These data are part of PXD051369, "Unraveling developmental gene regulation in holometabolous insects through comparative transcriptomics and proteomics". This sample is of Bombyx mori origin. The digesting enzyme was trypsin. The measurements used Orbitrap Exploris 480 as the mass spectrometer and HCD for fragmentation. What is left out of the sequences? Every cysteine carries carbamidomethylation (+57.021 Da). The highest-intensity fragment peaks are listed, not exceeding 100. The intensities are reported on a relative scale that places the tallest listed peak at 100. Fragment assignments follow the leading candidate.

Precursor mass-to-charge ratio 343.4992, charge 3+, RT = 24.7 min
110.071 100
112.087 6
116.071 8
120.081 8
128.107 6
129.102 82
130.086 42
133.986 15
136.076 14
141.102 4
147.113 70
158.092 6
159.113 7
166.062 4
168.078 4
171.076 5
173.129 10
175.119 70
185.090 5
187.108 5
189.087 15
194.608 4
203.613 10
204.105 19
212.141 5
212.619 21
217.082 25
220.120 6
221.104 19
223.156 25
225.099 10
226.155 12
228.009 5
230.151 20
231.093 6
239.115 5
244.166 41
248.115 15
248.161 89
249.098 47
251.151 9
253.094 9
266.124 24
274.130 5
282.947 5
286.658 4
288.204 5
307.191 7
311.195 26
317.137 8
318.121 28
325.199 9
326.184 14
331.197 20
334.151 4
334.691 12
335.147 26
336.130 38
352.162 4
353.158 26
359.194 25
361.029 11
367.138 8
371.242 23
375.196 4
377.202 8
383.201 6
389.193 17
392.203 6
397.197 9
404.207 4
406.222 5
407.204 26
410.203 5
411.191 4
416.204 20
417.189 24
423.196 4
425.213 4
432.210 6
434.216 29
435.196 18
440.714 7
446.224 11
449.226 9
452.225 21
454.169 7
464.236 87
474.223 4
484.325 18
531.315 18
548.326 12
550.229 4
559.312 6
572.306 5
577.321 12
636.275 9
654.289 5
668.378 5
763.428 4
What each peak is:
m/z 147.113: y1 +K
m/z 244.166: y2 +P
m/z 331.197: y3 +S
m/z 531.315: y5 +SI
m/z 668.378: y6 +H
m/z 334.691: y6++
m/z 392.203: y7++ +D
m/z 449.226: y8++ +N
m/z 129.102: y1-H2O
m/z 130.086: y1-NH3
m/z 226.155: y2-H2O
m/z 383.201: y7-H2O++
m/z 440.714: y8-NH3++
m/z 367.138: int(NDH)
m/z 425.213: int(HSIS)
m/z 454.169: int(NDHS)
m/z 110.071: imm(H)
Top hit: MNDHSISPK [99%]
Modified residues: none | Theoretical neutral mass: 1027.4757 Da | Precursor error: +0.1 ppm | Explained intensity: 27% | Cleavages seen: 7 of 8 | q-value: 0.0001